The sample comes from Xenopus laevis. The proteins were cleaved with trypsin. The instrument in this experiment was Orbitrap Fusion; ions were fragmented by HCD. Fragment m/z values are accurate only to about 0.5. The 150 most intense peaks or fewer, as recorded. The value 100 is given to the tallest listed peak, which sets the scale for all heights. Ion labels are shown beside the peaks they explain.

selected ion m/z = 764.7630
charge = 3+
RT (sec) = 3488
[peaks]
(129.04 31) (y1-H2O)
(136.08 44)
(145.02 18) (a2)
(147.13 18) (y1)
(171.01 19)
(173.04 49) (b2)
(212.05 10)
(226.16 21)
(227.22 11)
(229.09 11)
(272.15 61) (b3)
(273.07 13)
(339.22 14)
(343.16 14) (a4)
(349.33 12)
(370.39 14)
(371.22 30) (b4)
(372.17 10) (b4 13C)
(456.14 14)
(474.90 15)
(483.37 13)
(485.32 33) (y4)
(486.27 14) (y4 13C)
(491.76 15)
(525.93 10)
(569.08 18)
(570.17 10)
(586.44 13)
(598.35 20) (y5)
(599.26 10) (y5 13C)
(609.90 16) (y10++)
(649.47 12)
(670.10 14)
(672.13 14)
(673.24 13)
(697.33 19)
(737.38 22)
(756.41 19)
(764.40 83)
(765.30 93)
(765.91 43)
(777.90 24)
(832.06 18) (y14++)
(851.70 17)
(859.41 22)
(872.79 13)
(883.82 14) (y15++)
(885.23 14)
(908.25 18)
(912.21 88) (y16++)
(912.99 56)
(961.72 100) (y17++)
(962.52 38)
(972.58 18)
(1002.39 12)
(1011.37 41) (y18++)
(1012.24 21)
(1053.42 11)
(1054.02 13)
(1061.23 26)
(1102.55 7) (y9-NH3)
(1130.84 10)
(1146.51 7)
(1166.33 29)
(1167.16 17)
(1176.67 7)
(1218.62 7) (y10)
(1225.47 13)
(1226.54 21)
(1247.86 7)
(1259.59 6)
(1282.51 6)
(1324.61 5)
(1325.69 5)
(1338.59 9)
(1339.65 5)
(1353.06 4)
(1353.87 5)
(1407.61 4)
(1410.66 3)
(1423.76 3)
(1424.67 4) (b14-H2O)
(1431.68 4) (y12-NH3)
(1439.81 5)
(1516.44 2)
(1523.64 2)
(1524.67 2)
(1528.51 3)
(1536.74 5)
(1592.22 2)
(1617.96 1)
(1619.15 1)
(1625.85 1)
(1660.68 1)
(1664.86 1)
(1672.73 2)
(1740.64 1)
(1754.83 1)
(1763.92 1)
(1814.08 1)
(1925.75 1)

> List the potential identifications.
- TAVVVGCITDDVRIHDIPKLK, very strong

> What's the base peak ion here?
The m/z 961.72 peak is y17++, meaning the last 17 residues (VGCITDDVRIHDIPKLK), charge 2+.